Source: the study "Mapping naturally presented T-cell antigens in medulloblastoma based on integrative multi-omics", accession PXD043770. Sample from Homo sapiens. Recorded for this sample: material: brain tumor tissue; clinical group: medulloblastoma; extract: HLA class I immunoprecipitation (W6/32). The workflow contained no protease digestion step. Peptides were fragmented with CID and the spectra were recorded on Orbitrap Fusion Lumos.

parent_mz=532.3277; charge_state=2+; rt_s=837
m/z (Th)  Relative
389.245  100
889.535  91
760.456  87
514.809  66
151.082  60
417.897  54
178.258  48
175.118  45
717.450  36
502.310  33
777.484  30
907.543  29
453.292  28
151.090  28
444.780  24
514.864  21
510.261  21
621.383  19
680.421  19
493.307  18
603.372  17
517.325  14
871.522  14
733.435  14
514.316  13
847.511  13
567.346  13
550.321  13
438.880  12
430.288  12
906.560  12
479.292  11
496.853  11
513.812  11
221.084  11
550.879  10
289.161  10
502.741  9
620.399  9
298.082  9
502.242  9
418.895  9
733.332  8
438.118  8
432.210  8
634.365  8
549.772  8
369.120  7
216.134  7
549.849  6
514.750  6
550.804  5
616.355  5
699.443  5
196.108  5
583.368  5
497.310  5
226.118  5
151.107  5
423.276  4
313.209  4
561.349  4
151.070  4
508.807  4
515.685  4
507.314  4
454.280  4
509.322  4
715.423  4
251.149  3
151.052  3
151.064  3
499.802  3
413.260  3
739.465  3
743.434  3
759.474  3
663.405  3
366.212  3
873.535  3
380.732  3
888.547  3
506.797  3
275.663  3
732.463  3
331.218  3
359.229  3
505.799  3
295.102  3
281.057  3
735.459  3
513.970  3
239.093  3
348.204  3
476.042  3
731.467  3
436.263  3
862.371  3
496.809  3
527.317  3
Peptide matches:
1. ASKPLHVRR - high
PTMs: none
Calculated monoisotopic mass: 1062.6410 Da
Error: -0.2 ppm
Matched intensity: 42%
Backbone bonds with an ion: 7 of 8
Protein match: NGFI-A-binding protein 1 (NAB1, Q13506)
Position in protein: 59-67
Species: Homo sapiens
Precursor neutral mass: 1062.641 Da
Order not shown by the fragments: P4-L5
What each peak is:
y(1) 175.118
SK internal 216.134
LH internal 251.149
y(4)-NH3^2 275.663
y(2)-H2O 313.209
y(2) 331.218
PLH internal 348.204
b(4)-H2O 366.212
y(6)-NH3^2 380.732
y(6)^2 389.245
y(3)-NH3 413.260
y(3) 430.288
b(8)-H2O^2 436.263
y(7)-NH3^2 444.780
y(7)^2 453.292
b(5)-H2O 479.292
y(8)^2 496.809
b(5) 497.310
y(4)-NH3 550.321
y(4) 567.346
PLHVR internal 603.372
b(6)-H2O 616.355
b(6) 634.365
y(5)-NH3 663.405
b(7)-H2O 715.423
b(7) 733.435
y(6)-NH3 760.456
y(6) 777.484
b(8)-H2O 871.522
y(7)-NH3 888.547
b(8) 889.535